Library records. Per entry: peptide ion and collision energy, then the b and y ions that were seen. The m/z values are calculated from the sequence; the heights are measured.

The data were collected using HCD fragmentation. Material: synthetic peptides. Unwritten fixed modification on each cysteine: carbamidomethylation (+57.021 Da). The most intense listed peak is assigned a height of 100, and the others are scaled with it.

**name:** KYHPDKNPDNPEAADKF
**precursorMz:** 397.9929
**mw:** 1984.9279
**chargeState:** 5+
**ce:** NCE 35
166.086[48] (y1)|215.116[12] (b3²⁺)
240.626[4] (y4²⁺)|292.166[20] (b2)
294.181[52] (y2)|321.156[8] (b5²⁺)
365.845[12] (b9³⁺)|385.203[8] (b6²⁺)
389.193[8] (y7²⁺)|403.860[32] (b10³⁺)
409.208[52] (y3)|429.224[100] (b3)
436.211[8] (b11³⁺)|442.225[20] (b7²⁺)
480.245[48] (y4)|490.751[20] (b8²⁺)
548.265[36] (b9²⁺)|551.282[40] (y5)
605.286[36] (b10²⁺)|641.304[12] (b5)

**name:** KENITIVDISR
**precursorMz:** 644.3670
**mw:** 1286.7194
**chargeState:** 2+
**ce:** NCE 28
175.119[7] (y1)|258.145[11] (b2)
262.151[6] (y2)|372.188[8] (b3)
375.235[39] (y3)|485.272[22] (b4)
490.262[11] (y4)|586.320[6] (b5)
589.330[32] (y5)|699.404[7] (b6)
702.414[30] (y6)|798.472[6] (b7)
803.462[100] (y7)|913.499[17] (b8)
916.546[20] (y8)|1026.583[3] (b9)
1030.589[57] (y9)|1159.632[42] (y10)

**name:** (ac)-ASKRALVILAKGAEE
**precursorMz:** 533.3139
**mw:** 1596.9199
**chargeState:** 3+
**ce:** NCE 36
148.060[40] (y1)|201.087[9] (b2)
243.145[5] (b4²⁺)|277.103[8] (y2)
335.206[19] (b6²⁺)|359.193[4] (y7²⁺)
384.740[36] (b7²⁺)|405.162[5] (y4)
441.282[52] (b8²⁺)|485.283[9] (b4)
497.824[6] (b9²⁺)|533.257[77] (y5)
604.294[100] (y6)|625.901[10] (b12²⁺)
635.380[3] (y12²⁺)|661.419[5] (b13²⁺)
669.404[66] (b6)|717.378[81] (y7)
725.941[3] (b14²⁺)|742.943[12] (y14²⁺)
768.473[94] (b7)|830.462[27] (y8)
881.557[34] (b8)|929.530[3] (y9)
994.641[8] (b9)|1065.678[10] (b10)

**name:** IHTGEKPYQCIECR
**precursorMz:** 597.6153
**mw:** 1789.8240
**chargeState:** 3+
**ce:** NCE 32
175.119[7] (y1)|251.150[100] (b2)
335.150[27] (y2)|352.198[9] (b3)
369.157[1] (y5²⁺)|463.740[1] (b8²⁺)
464.192[15] (y3)|538.262[3] (b5)
563.244[21] (y8²⁺)|577.276[16] (y4)
607.785[2] (b10²⁺)|627.292[23] (y9²⁺)
666.357[2] (b6)|691.813[2] (y10²⁺)
720.324[23] (y11²⁺)|737.307[35] (y5)
770.848[82] (y12²⁺)|839.377[4] (y13²⁺)
865.365[21] (y6)|1028.429[13] (y7)
1125.482[81] (y8)|1253.577[2] (y9)

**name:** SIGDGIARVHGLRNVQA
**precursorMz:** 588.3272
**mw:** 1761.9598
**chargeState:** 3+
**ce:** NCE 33
201.123[10] (b2)|258.145[1] (b3)
575.334[1] (y10²⁺)|588.828[10] (b12²⁺)
610.852[5] (y11²⁺)|667.394[2] (y12²⁺)
695.905[27] (y13²⁺)|723.900[1] (b14²⁺)
753.418[7] (y14²⁺)|757.432[2] (y7)
773.434[8] (b15²⁺)|781.929[100] (y15²⁺)
838.471[1] (y16²⁺)

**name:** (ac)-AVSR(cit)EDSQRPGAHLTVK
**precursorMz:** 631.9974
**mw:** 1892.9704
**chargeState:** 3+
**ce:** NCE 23
147.113[2] (y1)|213.123[26] (b2)
300.155[14] (b3)|457.241[2] (b4)
489.796[6] (y9²⁺)|553.825[2] (y10²⁺)
597.341[14] (y11²⁺)|654.855[29] (y12²⁺)
719.376[92] (y13²⁺)|797.918[30] (y14²⁺)
822.483[9] (y8)|824.906[2] (b15²⁺)
841.434[100] (y15²⁺)|890.969[9] (y16²⁺)